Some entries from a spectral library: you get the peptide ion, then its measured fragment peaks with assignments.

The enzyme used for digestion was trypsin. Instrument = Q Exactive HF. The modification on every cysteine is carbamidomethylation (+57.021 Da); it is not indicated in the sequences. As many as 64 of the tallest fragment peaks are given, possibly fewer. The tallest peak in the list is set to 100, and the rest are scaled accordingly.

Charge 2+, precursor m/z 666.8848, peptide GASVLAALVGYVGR
101.071	10	a2
102.055	10	?
115.087	8	?
120.081	100	?
129.066	6	b2
129.102	26	?
130.087	11	?
136.076	43	Imm-Y
143.118	13	?
147.113	23	?
155.082	6	?
157.133	17	?
158.093	8	y1-NH3
159.077	6	?
159.092	9	?
159.113	7	?
166.086	11	?
171.112	16	?
173.129	10	?
175.119	44	y1
183.113	6	?
183.149	11	?
185.129	16	?
185.165	43	?
187.071	6	?
187.107	12	?
187.144	12	?
197.129	9	?
198.088	7	b3-H2O
199.180	8	?
201.123	22	?
207.113	7	?
211.144	11	?
213.087	11	?
213.160	24	?
215.139	11	?
217.082	6	?
227.175	8	?
229.118	14	?
233.166	10	?
235.111	9	?
242.150	9	?
243.133	8	?
258.145	7	internal-ASV
261.159	9	?
268.165	7	?
284.125	11	?
286.142	9	?
294.182	7	?
297.155	7	b4-H2O
300.156	6	?
359.029	10	?
458.237	13	?
498.221	7	?
551.296	14	y5
650.369	10	y6
756.457	10	?
763.443	8	y7
834.485	15	y8
871.478	11	?
905.527	20	y9
1018.614	11	y10
1057.559	11	?
1172.591	9	?
ID confidence: very strong

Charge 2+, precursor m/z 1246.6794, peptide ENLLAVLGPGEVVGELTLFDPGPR
120.081	2	Imm-F
136.076	2	?
171.112	1	internal-AV
175.119	3	y1
185.128	1	internal-LA
226.082	2	b2-H2O
228.134	3	internal-NL
244.092	8	b2
284.124	2	internal-PGE
284.196	3	internal-LAV
298.211	2	internal-LLA
311.171	3	?
315.130	2	?
339.166	6	b3-H2O
341.218	4	internal-NLL
357.176	14	b3
383.191	3	internal-PGEV
395.228	2	?
397.284	1	?
409.218	3	y4-NH3
412.257	4	internal-NLLA
414.196	2	?
424.255	2	?
425.238	3	?
426.245	100	y4
428.206	3	?
442.268	1	a4
452.249	5	b4-H2O
453.236	3	b4-NH3
470.260	5	b4
482.260	3	internal-PGEVV
494.300	1	?
496.277	3	?
510.256	2	?
511.329	2	?
513.305	3	a5
523.287	5	b5-H2O
524.270	7	b5-NH3
527.281	4	?
541.296	12	b5
553.297	2	?
595.345	4	?
609.365	2	?
612.372	2	a6
622.359	2	b6-H2O
623.340	7	b6-NH3
640.366	9	b6
652.365	2	?
688.338	2	y6
697.394	1	?
736.428	2	b7-NH3
753.454	1	b7
801.425	1	y7
902.473	2	y8
1015.559	2	y9
1201.620	6	y11
1300.691	4	y12
1399.758	2	y13
1682.875	10	y16
1739.897	13	y17
1852.990	5	y18
1853.970	4	?
1854.940	1	?
1952.046	1	?
ID confidence: very strong